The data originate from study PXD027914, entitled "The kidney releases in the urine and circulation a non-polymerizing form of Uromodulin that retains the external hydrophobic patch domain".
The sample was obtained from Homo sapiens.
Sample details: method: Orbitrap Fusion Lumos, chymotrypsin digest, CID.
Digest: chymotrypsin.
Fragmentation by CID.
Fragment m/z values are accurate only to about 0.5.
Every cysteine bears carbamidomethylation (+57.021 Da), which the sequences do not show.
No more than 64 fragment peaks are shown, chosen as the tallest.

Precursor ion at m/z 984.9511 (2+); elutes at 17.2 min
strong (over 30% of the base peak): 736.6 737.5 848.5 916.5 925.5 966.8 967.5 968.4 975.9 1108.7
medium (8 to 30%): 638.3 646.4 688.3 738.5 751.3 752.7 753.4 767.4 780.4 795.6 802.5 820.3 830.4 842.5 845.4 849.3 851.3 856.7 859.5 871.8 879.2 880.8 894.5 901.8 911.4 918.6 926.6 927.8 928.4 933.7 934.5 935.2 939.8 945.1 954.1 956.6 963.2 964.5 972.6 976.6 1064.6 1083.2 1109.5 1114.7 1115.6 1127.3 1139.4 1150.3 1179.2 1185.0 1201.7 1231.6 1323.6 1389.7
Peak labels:
y11: 967.5
y12 +C: 1127.3
y14 +PV: 1323.6
y17^2 +HRT: 859.5
y19^2 +GH: 956.6
b6: 646.4
b8 +PV: 842.5
b13: 1389.7
b19^2: 925.5
parent-H2O^2: 975.9
y11 isotope: 968.4
Call: GGHHRTPVCTTGQGSGSTAT
ID confidence: 99%
Alternatives: n/a
Molecular formula: C77H125N29O30S
Bonds covered: 7 of 19
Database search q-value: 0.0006
Observed mass: 1967.888 Da
Termini: one end was not made by the enzyme